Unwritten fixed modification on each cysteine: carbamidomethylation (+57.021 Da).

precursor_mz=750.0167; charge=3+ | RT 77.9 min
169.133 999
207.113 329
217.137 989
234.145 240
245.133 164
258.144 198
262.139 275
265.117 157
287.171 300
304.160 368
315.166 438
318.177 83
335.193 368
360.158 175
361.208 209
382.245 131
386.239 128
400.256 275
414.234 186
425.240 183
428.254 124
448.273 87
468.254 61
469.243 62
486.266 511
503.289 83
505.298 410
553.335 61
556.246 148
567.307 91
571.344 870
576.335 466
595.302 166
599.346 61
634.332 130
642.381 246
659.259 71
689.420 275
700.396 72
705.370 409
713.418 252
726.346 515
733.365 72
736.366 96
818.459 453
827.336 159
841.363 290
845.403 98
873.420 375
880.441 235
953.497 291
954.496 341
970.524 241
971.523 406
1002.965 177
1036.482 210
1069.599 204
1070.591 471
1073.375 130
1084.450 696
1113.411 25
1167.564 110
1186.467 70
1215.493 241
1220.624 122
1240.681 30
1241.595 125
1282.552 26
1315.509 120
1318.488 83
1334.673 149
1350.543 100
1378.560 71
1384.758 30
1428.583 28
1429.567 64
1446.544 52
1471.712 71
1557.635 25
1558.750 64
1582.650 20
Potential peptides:
#1 IMDAQMSHNCEIEIAGLTSK, 99%
Modifications: only the fixed ones | Chemical formula: C92H154N26O33S3 | Precursor mass error: -2.3 ppm | Explained intensity: 24% | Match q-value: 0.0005 | From protein: Apolipoprotein B-100 (apoba, A0A1S3SQ44) | Position in protein: 1821-1840 | Taxon: Salmo salar | Neutral mass: 2247.028 Da | Order not fixed by the main ion series: I1-M2, A4-Q5, C10-E11, S19-K20
Peaks accounted for:
ion	m/z
a2	217.14
y2	234.15
b2	245.13
y3	335.19
b3	360.16
y4	448.27
y5	505.30
y6	576.34
b11++	659.26
y7	689.42
y13++	736.37
y8	818.46
y15++	845.40
y11	1220.62
y12	1334.67
y13	1471.71
y14	1558.75
Probable co-eluting peptide: IGSGLVQEAAPLVDK [z=2] - b3 258.14, y2 262.14, b4 315.17, y3 361.21, b5 428.25, y5 571.34, y6 642.38, y7 713.42, y9 970.52

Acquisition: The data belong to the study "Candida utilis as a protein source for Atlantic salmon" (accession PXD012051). This one is from Salmo salar. Conditions of this sample: material: blood plasma. Proteins were cut into peptides with trypsin. What were the spectra measured on? Q Exactive.